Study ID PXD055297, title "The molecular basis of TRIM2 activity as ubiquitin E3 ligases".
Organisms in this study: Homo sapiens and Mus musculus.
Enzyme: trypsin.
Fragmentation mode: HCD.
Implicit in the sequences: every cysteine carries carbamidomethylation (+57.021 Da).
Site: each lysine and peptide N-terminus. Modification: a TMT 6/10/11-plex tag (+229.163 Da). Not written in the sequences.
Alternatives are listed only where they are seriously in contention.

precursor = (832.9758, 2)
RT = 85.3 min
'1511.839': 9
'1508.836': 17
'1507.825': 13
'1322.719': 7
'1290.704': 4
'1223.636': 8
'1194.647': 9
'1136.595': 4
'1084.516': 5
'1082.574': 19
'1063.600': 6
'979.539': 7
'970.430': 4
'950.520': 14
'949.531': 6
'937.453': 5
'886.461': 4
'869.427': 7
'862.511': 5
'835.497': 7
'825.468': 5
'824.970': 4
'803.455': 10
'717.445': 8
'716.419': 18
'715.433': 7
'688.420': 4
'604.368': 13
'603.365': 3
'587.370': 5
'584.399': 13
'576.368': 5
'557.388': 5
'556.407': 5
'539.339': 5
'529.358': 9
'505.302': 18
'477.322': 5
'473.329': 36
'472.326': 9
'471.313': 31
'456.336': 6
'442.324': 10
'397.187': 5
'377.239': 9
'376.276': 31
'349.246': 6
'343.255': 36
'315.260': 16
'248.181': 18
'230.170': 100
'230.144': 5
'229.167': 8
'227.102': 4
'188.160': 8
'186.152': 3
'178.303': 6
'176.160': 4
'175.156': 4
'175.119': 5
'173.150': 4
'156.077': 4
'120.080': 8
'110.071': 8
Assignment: LVSWFSPNEK
Conf.: 99%
Mods: only the fixed ones | Elemental formula: C73[13C]8H123N15[15N]2O20 | Monoisotopic mass: 1663.9339 Da | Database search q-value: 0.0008 | Neutral mass: 1663.937 Da | Residues whose order the peaks leave open: P7-E9
What each peak is:
tag ion 230.170
b_1 343.255
y_1 376.276
y_4 716.419
a_1 315.260
y_6 950.520
b_2 442.324
y_5 803.455
b_3 529.358
imm(F) 120.080
y_8 1223.636
b_4 715.433
y_9 1322.719
b_6 949.531
b_5 862.511
y_7 1136.595